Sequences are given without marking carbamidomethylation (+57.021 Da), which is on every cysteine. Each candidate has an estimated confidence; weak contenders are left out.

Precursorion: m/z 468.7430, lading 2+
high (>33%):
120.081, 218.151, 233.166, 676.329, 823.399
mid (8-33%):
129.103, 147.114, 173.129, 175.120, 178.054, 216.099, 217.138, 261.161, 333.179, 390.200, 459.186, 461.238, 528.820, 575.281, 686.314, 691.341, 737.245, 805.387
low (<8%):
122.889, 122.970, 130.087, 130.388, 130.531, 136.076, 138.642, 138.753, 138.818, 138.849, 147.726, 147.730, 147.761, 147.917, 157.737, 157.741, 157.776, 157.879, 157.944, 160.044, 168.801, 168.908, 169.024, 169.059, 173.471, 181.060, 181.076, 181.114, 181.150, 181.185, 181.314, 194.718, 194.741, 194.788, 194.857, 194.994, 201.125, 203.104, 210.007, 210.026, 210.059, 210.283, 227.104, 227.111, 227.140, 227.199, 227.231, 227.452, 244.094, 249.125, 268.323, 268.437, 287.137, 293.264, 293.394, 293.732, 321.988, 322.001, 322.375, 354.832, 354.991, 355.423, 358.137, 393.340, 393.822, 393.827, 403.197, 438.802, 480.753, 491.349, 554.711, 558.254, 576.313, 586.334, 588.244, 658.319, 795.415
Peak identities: imm F 120.081; y1-H2O+ 129.103; y1-NH3+ 130.087; y1+ 147.114; y2-NH3+ 201.125; int TN 216.099; y2+ 218.151; a2+ 233.166; int AGD 244.094; int FT 249.125; b2+ 261.161; int TNA 287.137; y3+ 333.179; int NAGD 358.137; y4+ 390.200; y8-H2O++ 403.197; y5+ 461.238; y6-NH3+ 558.254; y6+ 575.281; y7-H2O+ 658.319; y7+ 676.329; y8-H2O+ 805.387; y8+ 823.399
First choice: IFTNAGDAK
Match probability: 99%
Calculated monoisotopic mass: 935.4712 Da; Bonds covered: 8 of 8; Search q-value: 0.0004; Neutral mass: 935.471 Da

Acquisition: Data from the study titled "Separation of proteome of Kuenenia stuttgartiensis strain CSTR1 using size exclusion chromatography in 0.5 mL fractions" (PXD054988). Organism: Candidatus Kuenenia stuttgartensis. Sample conditions: run type: fraction series; strain: CSTR1; material: cell extract; extract: size exclusion fraction F4 (0.5 mL); fraction: F4. For digestion, trypsin was used. Tandem mass spectra were obtained on Orbitrap Fusion by means of HCD fragmentation.